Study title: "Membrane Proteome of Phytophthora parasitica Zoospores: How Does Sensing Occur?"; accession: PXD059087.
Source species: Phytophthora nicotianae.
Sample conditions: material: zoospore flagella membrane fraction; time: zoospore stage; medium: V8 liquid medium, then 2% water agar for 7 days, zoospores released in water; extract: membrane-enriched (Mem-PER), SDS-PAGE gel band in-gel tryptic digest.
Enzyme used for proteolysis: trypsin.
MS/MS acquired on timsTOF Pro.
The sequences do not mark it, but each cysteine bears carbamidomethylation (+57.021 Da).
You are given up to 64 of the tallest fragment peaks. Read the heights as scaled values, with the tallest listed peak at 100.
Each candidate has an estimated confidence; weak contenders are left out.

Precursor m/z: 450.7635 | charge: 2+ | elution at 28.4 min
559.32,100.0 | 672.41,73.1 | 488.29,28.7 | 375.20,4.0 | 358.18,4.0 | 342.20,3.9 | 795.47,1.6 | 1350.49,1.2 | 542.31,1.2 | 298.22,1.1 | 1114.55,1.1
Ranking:
1. DLIALAER - secure, 99%
Modified residues: none | Molecular formula: C39H69N11O13 | Theoretical neutral mass: 899.5076 Da | Error: +5.3 ppm | Matched intensity: 97% | Bond coverage: 4 of 7 | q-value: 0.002 | Residues the ladder does not order: D1-L2, A6-R8
Fragment ions: 559.32: y5 | 672.41: y6 | 488.29: y4 | 375.20: y3 | 358.18: y3-NH3 | 342.20: b3